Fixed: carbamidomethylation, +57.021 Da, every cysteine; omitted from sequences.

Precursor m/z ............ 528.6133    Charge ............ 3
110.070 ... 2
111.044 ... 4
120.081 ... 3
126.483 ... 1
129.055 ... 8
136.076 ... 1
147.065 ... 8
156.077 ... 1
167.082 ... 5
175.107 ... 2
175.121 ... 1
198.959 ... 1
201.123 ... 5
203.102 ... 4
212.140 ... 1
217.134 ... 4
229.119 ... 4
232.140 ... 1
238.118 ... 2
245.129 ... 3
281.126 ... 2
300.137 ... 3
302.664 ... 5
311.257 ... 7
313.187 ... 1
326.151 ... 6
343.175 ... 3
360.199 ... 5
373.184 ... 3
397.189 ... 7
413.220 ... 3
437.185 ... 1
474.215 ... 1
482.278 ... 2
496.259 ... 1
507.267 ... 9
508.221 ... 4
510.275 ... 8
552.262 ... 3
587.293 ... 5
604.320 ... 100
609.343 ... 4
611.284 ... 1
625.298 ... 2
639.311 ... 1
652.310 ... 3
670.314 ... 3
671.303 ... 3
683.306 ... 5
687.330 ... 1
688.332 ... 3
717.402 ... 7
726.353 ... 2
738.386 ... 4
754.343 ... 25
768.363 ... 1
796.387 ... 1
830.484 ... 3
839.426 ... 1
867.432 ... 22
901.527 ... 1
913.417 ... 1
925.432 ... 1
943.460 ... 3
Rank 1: VEEPPMALIPFQGR
Match probability: 99%
Modifications: none | Formula: C72H114N18O20S | Precursor error: +0.2 ppm | Protein match: Pre-mRNA-splicing factor RSE1 (SMACR_08834, A0A8S8Z9V9) | Residues: 937-950 | Species: Sordaria macrospora | Stretches of unproven order: V1-E2, E3-P5
Marked peaks:
110.070 ... 2 "?"
111.044 ... 4 "?"
120.081 ... 3 "imm(F)"
126.483 ... 1 "?"
129.055 ... 8 "?"
136.076 ... 1 "?"
147.065 ... 8 "?"
156.077 ... 1 "?"
167.082 ... 5 "?"
175.107 ... 2 "?"
175.121 ... 1 "y1"
198.959 ... 1 "?"
201.123 ... 5 "a2"
203.102 ... 4 "?"
212.140 ... 1 "?"
217.134 ... 4 "internal PF-28"
229.119 ... 4 "b2"
232.140 ... 1 "y2"
238.118 ... 2 "?"
245.129 ... 3 "internal PF"
281.126 ... 2 "?"
300.137 ... 3 "internal PMA"
302.664 ... 5 "y5^2"
311.257 ... 7 "?"
313.187 ... 1 "?"
326.151 ... 6 "internal PPM"
343.175 ... 3 "y3-17"
360.199 ... 5 "y3"
373.184 ... 3 "internal PFQ"
397.189 ... 7 "internal PPMA"
413.220 ... 3 "internal PMAL"
437.185 ... 1 "?"
474.215 ... 1 "?"
482.278 ... 2 "?"
496.259 ... 1 "?"
507.267 ... 9 "y4"
508.221 ... 4 "?"
510.275 ... 8 "internal PPMAL"
552.262 ... 3 "b5"
587.293 ... 5 "y5-17"
604.320 ... 100 "y5"
609.343 ... 4 "?"
611.284 ... 1 "?"
625.298 ... 2 "?"
639.311 ... 1 "?"
652.310 ... 3 "?"
670.314 ... 3 "?"
671.303 ... 3 "?"
683.306 ... 5 "b6"
687.330 ... 1 "?"
688.332 ... 3 "?"
717.402 ... 7 "y6"
726.353 ... 2 "a7"
738.386 ... 4 "?"
754.343 ... 25 "b7"
768.363 ... 1 "?"
796.387 ... 1 "?"
830.484 ... 3 "y7"
839.426 ... 1 "?"
867.432 ... 22 "b8"
901.527 ... 1 "y8"
913.417 ... 1 "?"
925.432 ... 1 "?"
943.460 ... 3 "?"

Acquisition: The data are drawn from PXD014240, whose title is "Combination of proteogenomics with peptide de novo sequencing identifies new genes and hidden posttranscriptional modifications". The specimen is from Sordaria macrospora. Recorded for this sample: strain: R19027 (wild type); genotype: wild type; genome: PRJNA391581; material: mycelium; time: 7 days; medium: BMM liquid medium; method: trypsin digestion, pH 8. Proteins were proteolysed with trypsin.